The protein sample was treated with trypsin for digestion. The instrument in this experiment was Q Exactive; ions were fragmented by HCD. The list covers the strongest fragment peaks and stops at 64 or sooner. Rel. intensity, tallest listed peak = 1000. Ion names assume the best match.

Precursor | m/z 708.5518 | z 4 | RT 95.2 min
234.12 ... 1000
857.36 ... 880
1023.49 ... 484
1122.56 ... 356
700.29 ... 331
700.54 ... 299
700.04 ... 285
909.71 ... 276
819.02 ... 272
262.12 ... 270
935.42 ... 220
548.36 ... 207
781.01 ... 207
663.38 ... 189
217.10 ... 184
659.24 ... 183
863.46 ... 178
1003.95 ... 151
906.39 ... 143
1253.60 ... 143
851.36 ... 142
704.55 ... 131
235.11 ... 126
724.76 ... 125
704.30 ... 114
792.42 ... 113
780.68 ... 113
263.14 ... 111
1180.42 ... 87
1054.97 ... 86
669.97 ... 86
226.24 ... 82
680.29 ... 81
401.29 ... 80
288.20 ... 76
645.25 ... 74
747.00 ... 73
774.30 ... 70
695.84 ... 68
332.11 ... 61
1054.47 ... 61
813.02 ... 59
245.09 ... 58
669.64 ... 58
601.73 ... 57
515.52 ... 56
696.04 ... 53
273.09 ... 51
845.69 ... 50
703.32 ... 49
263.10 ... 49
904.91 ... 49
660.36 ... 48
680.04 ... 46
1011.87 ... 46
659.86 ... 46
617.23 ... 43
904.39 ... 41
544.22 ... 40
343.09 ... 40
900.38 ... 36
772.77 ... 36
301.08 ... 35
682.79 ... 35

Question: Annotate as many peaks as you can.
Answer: 288.20 -> y2 | 401.29 -> y3 | 548.36 -> y4 | 663.38 -> y5 | 792.42 -> y6 | 863.46 -> y7 | 1023.49 -> y8 | 1122.56 -> y9 | 1253.60 -> y10 | 935.42 -> y16(2+) | 1003.95 -> y17(2+) | 669.64 -> y17(3+) | 1054.47 -> y18(2+) | 703.32 -> y18(3+) | 747.00 -> y19(3+) | 780.68 -> y20(3+) | 819.02 -> y21(3+) | 857.36 -> y22(3+) | 906.39 -> y23(3+) | 680.04 -> y23(4+) | 262.12 -> b2 | 245.09 -> b2-NH3 | 1011.87 -> b18-NH3(2+) | 234.12 -> a2 | 704.30 -> p-NH3(4+) | 235.11 -> int(FD-CO) | 263.10 -> int(FD) | 332.11 -> int(DDT) | 669.97 -> y17(3+)+i | 680.29 -> y23(4+)+i | 781.01 -> y20(3+)+i | 1054.97 -> y18(2+)+i

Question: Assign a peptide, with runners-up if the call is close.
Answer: {"NFDDTMTHGGYSDHMVC(+57.02)AEDFIIR": "99%"}